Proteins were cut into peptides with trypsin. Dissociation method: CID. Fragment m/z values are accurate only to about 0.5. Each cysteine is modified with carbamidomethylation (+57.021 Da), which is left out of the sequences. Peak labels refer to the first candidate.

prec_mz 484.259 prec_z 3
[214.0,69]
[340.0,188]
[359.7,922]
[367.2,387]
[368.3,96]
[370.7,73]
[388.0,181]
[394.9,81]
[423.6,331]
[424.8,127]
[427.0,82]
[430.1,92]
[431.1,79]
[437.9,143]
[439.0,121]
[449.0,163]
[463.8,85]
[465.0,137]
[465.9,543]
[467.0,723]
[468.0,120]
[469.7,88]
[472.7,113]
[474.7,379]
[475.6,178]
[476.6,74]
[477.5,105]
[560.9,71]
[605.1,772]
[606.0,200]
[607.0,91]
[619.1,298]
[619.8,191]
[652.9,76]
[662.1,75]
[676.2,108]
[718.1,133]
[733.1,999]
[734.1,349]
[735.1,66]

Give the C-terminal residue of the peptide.
Lysine [K].

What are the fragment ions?
430.1 y4
676.2 y6 +DM
733.1 y7 +G
367.2 y7++
423.6 y8++ +I
619.1 y11++ +YDI
214.0 b2 +NV
605.1 b5 +YDI
718.1 b6 +I
359.7 b6++
388.0 b7++ +G
652.9 b12++
606.0 b5 isotope
734.1 y7 isotope

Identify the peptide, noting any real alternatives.
NVYDIIGDMGLLK
Probability correct: 0.99
Next best: none in contention

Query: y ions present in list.
y4, y6, y7, y8 and y11.

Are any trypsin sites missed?
The peptide contains none.

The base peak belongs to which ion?
Peak m/z 733.1 -> y7: the last 7 residues (GDMGLLK), charge 1+.